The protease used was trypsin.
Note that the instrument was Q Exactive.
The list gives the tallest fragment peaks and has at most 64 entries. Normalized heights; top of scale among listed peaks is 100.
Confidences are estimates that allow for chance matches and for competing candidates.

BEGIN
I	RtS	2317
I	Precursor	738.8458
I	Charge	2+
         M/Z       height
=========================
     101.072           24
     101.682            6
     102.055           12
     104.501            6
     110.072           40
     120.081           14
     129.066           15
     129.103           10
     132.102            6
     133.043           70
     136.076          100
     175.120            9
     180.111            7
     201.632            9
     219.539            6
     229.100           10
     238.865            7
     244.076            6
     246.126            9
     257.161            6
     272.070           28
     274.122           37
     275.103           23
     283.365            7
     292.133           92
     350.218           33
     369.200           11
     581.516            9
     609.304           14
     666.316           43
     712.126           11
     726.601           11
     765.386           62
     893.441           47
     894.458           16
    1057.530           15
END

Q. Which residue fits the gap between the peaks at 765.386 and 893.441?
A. Between the peaks lies a gap of 128.055, matching glutamine (Q), for which the residue mass is 128.059.

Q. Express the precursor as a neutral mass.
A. 1475.677 Da, calculated as (m/z − 1.00728) × 2.

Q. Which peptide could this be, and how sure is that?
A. IVHGSDGVQYEC(+57.02)L - 0.99

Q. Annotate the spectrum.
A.
101.07 immonium Q
102.06 immonium E
110.07 immonium H
132.10 y1
133.04 immonium C(cam)
136.08 immonium Y
274.12 y2-H2O
292.13 y2
350.22 b3
609.30 b6
666.32 b7
765.39 b8
893.44 b9

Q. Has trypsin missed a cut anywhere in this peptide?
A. None.